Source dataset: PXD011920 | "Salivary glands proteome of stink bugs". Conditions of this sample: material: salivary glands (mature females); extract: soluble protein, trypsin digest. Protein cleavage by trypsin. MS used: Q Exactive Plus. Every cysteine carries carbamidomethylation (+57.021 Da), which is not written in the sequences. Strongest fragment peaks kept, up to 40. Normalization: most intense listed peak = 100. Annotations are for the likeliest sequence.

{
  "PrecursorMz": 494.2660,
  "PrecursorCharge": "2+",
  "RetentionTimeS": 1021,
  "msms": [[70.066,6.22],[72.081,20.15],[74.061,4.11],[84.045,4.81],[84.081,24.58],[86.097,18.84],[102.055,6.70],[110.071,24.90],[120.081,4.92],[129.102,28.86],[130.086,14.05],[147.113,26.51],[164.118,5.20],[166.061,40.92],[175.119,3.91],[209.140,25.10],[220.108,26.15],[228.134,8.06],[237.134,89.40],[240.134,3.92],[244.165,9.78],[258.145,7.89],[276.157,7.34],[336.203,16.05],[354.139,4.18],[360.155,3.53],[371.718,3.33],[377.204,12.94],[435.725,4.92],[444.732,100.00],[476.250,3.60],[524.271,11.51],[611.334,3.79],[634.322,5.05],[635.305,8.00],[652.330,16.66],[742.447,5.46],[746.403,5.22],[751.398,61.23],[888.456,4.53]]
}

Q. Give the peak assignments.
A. 72.081 (immonium V), 74.061 (immonium T), 84.045 (immonium E-H2O), 84.081 (immonium K-NH3), 102.055 (immonium E), 110.071 (immonium H), 120.081 (immonium F), 129.102 (y1-H2O), 130.086 (y1-NH3), 147.113 (y1), 209.140 (a2), 228.134 (internal VQ), 237.134 (b2), 258.145 (y2-H2O), 276.157 (y2), 336.203 (b3), 377.204 (y3), 435.725 (y7-H2O++), 444.732 (y7++), 476.250 (internal VQFT), 524.271 (y4), 611.334 (b5), 634.322 (y5-H2O), 635.305 (y5-NH3), 652.330 (y5), 751.398 (y6), 888.456 (y7)

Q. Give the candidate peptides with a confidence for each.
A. VHVQFTEK
Est. probability: 99%
Alternatives: none found